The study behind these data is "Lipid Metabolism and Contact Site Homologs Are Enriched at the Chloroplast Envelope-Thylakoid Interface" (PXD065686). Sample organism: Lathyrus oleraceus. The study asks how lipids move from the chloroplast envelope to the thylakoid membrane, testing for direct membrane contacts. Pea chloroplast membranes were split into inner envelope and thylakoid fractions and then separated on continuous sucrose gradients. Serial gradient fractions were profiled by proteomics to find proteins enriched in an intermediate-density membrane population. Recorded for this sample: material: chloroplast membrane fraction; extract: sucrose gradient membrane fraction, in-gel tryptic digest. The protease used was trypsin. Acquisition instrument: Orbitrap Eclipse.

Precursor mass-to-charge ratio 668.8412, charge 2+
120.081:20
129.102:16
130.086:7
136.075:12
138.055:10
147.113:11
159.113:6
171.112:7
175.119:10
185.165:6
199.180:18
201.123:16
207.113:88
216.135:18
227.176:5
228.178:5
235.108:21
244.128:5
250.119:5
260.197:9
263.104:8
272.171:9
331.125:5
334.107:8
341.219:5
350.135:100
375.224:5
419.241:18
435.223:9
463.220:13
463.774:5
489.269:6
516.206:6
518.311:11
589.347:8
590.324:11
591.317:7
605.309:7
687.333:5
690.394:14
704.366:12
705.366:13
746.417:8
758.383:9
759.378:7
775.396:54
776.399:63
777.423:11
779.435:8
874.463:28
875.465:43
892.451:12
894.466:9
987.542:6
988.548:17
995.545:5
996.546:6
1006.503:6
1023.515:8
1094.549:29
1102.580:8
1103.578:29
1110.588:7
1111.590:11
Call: SFDLVANTNDIK, very strong
Modified residues: none; Molecular formula: C58H93N15O21; Calculated mass: 1335.6670 Da; Intensity explained: 47%; Bond coverage: 10 of 11; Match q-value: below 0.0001; Taxon: Pisum sativum; Measured neutral mass: 1335.668 Da; Residues the ladder does not order: S1-F2
Ion assignments: 120.081 is immonium F, 129.102 is y1-H2O, 130.086 is y1-NH3, 147.113 is y1, 171.112 is internal VA, 207.113 is a2, 235.108 is b2, 260.197 is y2, 263.104 is internal FD, 331.125 is internal TND, 350.135 is b3, 375.224 is y3, 435.223 is a4, 463.220 is b4, 489.269 is y4, 590.324 is y5, 687.333 is y6-NH3, 704.366 is y6, 775.396 is y7, 874.463 is y8, 987.542 is y9, 1102.580 is y10